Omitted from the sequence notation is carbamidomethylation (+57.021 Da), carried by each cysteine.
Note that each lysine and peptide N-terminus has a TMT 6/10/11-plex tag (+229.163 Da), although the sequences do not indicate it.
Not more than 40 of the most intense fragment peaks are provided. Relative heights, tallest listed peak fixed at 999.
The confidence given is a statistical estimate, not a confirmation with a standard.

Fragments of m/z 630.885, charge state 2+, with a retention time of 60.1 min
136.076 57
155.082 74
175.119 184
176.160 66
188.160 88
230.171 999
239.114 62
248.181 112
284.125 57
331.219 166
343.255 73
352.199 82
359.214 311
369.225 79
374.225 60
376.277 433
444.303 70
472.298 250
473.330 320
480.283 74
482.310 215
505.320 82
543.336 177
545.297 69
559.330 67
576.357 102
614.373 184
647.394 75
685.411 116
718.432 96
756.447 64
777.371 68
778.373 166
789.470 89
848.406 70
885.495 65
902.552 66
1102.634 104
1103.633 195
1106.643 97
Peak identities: y1 376.277, y2 505.320, y3 576.357, y4 647.394, y5 718.432, y6 789.470, y7 902.552, b1 359.214, b2 472.298, b3 543.336, b4 614.373, b5 685.411, b6 756.447, b7 885.495, y3-NH3 559.330, a1 331.219, a2 444.303, intact tag 230.171
Ranking: {"ELAAAAEK": "99%"}
Molecular formula: C50[13C]8H99N11[15N]2O17
Intensity explained: 59%
Cleavages seen: 7 of 7
Source protein: Sterile alpha motif domain-containing protein 14 (Samd14, Q8K070)
Protein positions: 385-392
Protein's organism: Mus musculus
Observed mass: 1259.755 Da
Residues whose order the peaks leave open: none

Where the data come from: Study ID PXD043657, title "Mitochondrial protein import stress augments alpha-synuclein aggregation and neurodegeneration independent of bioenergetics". This one is from Mus musculus. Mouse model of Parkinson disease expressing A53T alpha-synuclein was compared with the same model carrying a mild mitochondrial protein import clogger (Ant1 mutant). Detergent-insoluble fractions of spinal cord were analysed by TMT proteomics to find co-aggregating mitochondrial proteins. Sample conditions: material: spinal cord, Triton X-100 insoluble fraction; extract: 0.5% Triton X-100 insoluble fraction. Digestion was done with trypsin. Spectra were acquired on Orbitrap Fusion Lumos.